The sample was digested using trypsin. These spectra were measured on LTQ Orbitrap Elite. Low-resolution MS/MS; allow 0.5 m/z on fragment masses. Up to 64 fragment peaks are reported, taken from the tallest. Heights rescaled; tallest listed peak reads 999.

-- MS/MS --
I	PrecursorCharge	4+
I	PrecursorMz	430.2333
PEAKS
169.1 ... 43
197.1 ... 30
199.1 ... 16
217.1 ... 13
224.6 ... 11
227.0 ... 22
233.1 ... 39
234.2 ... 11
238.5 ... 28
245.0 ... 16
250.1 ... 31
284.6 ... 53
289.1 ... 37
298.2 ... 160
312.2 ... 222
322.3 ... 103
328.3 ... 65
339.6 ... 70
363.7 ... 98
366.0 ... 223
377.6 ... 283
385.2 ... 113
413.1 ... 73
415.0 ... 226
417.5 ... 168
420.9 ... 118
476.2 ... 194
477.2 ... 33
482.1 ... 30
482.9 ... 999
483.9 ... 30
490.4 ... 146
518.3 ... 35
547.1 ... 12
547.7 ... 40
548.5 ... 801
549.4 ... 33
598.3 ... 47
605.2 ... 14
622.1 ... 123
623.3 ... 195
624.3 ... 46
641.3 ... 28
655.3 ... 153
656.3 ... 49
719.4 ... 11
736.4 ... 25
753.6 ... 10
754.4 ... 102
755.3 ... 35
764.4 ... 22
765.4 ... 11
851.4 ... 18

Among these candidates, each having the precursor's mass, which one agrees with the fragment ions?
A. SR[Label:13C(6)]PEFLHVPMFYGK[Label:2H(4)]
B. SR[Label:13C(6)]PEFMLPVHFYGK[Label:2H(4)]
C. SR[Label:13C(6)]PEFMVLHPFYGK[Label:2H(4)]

Candidate B: SR[Label:13C(6)]PEFMLPVHFYGK[Label:2H(4)]. A count of matched b and y ions gives 13 for A, 19 for B and 17 for C.

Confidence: 99%
Labelled peaks:
- b2-17, 233.1
- b2, 250.1
- b5^2, 312.2
- y8^3, 322.3
- y5^2, 328.3
- y9^3, 366.0
- b6^2 or y6^2, 377.6
- y10^3, 415.0
- b4, 476.2
- b4 iso1, 477.2
- y8^2 or b8^2, 482.9
- y12^3, 490.4
- y4, 518.3
- y9^2, 548.5
- y10^2, 622.1
- b5, 623.3
- b5 iso1, 624.3
- y5, 655.3
- y5 iso1, 656.3
- y6 or b6, 754.4
- y7, 851.4